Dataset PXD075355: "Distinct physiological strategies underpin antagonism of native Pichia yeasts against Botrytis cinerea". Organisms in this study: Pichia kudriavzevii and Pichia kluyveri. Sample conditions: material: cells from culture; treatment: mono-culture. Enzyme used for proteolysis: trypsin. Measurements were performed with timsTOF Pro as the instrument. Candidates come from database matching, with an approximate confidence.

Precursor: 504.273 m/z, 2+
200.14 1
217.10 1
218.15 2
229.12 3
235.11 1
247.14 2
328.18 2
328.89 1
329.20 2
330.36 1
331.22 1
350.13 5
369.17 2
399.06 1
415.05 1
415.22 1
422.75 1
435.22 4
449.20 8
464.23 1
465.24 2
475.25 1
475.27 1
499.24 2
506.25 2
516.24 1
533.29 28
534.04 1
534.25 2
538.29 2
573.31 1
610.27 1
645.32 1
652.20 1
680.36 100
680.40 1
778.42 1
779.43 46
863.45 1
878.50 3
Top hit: (ac)-SVVFSDIAK, 99%
Mods: acetylation on the N-terminus
Molecular formula: C46H74N10O15
Calculated monoisotopic mass: 1006.5335 Da
Share of listed intensity explained: 83%
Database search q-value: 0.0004
Protein's organism: Pichia kluyveri
Precursor neutral mass: 1006.531 Da
Stretches of unproven order: S5-I7, A8-K9
Peaks accounted for:
| m/z | ion |
|---|---|
| 218.15 | y2 |
| 533.29 | y5 |
| 680.36 | y6 |
| 779.43 | y7 |
| 878.50 | y8 |
| 229.12 | b2 |
| 328.18 | b3 |
| 475.25 | b4 |
| 200.14 | y2-H2O |
| 217.10 | internal FS-H2O |
| 235.11 | internal FS |
| 350.13 | internal FSD |
| 449.20 | internal VFSD |